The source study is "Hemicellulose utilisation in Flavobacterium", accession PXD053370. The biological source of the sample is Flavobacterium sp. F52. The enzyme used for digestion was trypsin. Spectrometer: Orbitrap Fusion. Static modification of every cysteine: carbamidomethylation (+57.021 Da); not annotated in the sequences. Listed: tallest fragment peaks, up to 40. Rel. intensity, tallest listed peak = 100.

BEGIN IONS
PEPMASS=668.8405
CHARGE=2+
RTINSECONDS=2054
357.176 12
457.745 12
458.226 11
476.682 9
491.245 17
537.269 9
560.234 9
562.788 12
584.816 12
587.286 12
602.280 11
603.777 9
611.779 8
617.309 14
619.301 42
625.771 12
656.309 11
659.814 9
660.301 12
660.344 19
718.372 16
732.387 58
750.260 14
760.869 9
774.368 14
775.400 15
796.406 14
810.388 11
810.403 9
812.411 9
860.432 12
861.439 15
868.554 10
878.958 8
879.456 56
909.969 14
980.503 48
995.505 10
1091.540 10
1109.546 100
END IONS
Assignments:
mz,ion
491.245,y(4)
619.301,y(5)
732.387,y(6)
879.456,y(7)
980.503,y(8)
1109.546,y(9)
357.176,b(3)
458.226,b(4)
718.372,b(6)
602.280,y(5)-NH3
861.439,y(7)-H2O
1091.540,y(9)-H2O
587.286,b(5)-H2O
Candidate: NIETFLQDTQK (confidence 0.99)
Calculated mass: 1335.6670 Da | Mass error: -0.4 ppm | Intensity explained: 57% | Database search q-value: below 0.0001